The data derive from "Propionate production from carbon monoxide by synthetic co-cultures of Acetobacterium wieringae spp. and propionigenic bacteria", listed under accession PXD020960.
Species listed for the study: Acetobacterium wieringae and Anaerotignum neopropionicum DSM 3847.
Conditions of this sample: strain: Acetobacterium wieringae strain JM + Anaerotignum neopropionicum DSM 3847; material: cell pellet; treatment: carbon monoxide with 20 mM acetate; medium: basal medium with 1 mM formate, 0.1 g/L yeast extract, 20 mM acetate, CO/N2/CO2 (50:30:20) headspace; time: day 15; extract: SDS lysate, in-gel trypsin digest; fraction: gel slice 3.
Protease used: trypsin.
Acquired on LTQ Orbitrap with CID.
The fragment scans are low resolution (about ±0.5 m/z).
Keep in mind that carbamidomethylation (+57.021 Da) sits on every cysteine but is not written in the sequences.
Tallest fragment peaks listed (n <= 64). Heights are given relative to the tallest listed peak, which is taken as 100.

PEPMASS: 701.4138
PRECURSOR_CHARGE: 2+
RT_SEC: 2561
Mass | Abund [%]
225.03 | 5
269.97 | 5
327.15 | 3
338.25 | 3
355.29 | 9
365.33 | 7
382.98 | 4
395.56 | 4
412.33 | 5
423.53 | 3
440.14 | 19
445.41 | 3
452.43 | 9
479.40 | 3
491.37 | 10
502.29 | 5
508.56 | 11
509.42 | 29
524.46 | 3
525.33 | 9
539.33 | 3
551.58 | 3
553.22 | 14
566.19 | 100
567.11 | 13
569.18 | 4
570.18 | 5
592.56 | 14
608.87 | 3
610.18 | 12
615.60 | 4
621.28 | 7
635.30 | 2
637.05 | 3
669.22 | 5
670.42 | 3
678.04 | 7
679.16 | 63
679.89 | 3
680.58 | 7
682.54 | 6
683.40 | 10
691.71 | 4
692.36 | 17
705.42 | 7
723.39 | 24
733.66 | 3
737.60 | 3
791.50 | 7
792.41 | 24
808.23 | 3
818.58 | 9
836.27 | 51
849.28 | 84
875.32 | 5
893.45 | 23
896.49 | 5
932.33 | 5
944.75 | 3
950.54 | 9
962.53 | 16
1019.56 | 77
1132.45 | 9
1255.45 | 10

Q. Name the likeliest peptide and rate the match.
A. IGVIGLGLIGGSM[Oxidation]AK, confident, 99%

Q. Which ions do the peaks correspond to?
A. 269.97 = b3, 355.29 = a4, 382.98 = b4, 440.14 = b5, 525.33 = a6, 553.22 = b6, 566.19 = y6, 567.11 = y6 iso1, 610.18 = b7, 679.16 = y7, 692.36 = precursor-H2O++, 705.42 = b8-H2O, 723.39 = b8, 792.41 = y8, 818.58 = b9-H2O, 836.27 = b9, 849.28 = y9, 875.32 = b10-H2O, 893.45 = b10, 932.33 = b11-H2O, 950.54 = b11, 962.53 = y10, 1019.56 = y11, 1132.45 = y12, 1255.45 = b14

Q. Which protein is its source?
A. Prephenate dehydrogenase (CLNEO_13270, A0A136WFL9, Anaerotignum neopropionicum), residues 3 to 17.

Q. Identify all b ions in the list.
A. b3, b4, b5, b6, b7, b8, b9, b10, b11 and b14.

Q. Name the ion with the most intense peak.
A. What appears at m/z 566.19 is y6, namely the last 6 residues (GGSMAK), charge 1+.

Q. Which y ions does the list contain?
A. y6, y7, y8, y9, y10, y11 and y12.